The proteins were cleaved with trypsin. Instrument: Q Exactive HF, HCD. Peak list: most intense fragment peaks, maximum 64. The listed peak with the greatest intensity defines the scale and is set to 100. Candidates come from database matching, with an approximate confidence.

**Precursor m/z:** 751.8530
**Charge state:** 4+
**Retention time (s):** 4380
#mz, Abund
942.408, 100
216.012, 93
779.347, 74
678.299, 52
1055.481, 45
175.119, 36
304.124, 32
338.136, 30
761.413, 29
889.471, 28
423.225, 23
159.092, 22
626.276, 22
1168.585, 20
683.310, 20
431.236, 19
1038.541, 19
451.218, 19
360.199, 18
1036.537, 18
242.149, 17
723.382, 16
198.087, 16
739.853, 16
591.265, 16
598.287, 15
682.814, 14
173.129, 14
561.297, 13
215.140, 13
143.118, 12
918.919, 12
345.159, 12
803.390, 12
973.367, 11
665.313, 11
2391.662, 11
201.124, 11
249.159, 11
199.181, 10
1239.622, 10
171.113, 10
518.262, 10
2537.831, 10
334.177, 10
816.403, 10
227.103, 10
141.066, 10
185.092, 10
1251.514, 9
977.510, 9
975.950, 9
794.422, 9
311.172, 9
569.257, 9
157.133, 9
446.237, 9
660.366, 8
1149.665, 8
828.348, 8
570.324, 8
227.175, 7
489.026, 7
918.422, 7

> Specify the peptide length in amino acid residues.
A total of 26 residues.

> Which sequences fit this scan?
{"HDDRLNEENGALLQC[+57.0215]ALLYTSC[+57.0215]AGQR": "high, 99%"}

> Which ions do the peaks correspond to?
175.119 [y1]; 360.199 [y3]; 431.236 [y4]; 591.265 [y5]; 678.299 [y6]; 779.347 [y7]; 942.408 [y8]; 1055.481 [y9]; 1168.585 [y10]; 1239.622 [y11]; 1251.514 [b11]; 626.276 [b11++]; 682.814 [b12++]; 803.390 [b14++]; 918.919 [b16++]; 242.149 [internal-GAL]; 345.159 [internal-C[+57.0215]AL]

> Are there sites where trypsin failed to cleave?
Yes, 1; the enzyme did not cut after R4.